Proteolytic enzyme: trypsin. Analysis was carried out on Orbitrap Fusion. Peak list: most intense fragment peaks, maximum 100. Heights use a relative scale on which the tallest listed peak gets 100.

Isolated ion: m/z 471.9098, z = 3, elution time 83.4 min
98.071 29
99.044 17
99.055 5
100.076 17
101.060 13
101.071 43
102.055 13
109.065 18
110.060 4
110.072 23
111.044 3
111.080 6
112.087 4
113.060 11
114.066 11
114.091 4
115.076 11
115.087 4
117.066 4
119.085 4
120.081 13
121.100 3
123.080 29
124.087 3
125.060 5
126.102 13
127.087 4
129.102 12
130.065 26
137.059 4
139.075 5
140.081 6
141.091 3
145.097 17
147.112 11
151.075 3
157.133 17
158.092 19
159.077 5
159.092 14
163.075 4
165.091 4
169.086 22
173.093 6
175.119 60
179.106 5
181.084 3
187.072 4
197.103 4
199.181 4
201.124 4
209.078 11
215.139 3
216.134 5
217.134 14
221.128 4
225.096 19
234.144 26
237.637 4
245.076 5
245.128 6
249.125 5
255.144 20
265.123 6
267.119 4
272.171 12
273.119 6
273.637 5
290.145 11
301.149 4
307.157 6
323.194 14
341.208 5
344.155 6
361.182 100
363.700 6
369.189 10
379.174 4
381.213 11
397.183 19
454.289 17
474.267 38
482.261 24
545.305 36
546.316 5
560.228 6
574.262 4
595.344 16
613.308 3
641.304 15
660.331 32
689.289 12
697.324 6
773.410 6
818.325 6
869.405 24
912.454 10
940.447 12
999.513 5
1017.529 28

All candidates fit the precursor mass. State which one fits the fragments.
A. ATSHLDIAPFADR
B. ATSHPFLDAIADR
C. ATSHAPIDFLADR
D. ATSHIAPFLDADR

Answer: B
b and y ions that find a matching peak: 6 for A, 14 for B, 9 for C and 6 for D.

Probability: 99%
Marked peaks: 110.072 is imm. H | 112.087 is imm. R-NH3 | 120.081 is imm. F | 145.097 is a2 | 158.092 is y1-NH3 | 173.093 is b2 | 175.119 is y1 | 237.637 is y4++ | 273.119 is y2-NH3 | 290.145 is y2 | 344.155 is y3-NH3 | 361.182 is y3 | 369.189 is a4 | 379.174 is b4-H2O | 397.183 is b4 | 474.267 is y4 | 545.305 is y5 | 613.308 is a6 | 641.304 is b6 | 660.331 is y6 | 773.410 is y7 | 869.405 is b8 | 912.454 is a9 | 940.447 is b9 | 999.513 is y9-H2O | 1017.529 is y9